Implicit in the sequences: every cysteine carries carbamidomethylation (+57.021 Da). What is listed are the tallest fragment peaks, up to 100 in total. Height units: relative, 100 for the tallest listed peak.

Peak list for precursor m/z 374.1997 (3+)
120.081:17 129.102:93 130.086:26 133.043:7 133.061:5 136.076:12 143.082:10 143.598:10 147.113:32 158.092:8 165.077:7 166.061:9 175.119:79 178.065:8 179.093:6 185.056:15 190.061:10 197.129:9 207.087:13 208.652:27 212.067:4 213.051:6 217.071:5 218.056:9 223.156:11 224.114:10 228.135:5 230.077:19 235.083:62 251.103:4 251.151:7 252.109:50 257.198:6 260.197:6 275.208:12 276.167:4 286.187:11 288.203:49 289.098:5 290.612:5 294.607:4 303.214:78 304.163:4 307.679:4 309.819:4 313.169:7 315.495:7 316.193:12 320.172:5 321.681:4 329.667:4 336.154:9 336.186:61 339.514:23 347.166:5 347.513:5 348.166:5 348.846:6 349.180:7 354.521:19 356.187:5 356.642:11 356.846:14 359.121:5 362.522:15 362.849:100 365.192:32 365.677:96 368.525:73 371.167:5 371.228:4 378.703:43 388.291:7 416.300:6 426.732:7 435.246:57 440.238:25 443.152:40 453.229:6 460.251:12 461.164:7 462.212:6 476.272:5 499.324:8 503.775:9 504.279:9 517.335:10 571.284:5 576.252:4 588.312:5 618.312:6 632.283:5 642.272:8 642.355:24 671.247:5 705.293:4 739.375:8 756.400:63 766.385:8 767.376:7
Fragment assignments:
ion	m/z
y1+	175.119
y2+	303.214
y3+	416.300
y3++	208.652
y5+	642.355
y5++	321.681
y6+	756.400
y6++	378.703
y7++	435.246
y8++	503.775
y8+++	336.186
b2+	252.109
b3+	365.192
b5+	576.252
b6+	705.293
y1-NH3+	158.092
y2-NH3+	286.187
y2-NH3++	143.598
y5-NH3++	313.169
y6-NH3+	739.375
y7-NH3++	426.732
b2-NH3+	235.083
b3-NH3+	348.166
b4-NH3+	462.212
a2+	224.114
prec-NH3+++	368.525
internal ELK	371.228
y8++ M+1	504.279
Sequences that fit:
1) NHINN(-nh3)ELKR [70%]
2) other [30%]
Observed mass: 1119.577 Da

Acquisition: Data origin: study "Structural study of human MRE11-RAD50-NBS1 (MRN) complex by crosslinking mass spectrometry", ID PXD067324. Sample origin: Homo sapiens. Sample details: material: purified recombinant MRN complex with ATM and DNA; strain: Expi293F (expression host); treatment: BS3 crosslinking with 80 bp dsDNA, ATP and ATM; extract: in-gel trypsin digest. The proteins underwent trypsin digestion. The measurements were made on Orbitrap Exploris 480. The peak lists were processed by MaxQuant, which moves fragments of known charge to their 1+ m/z.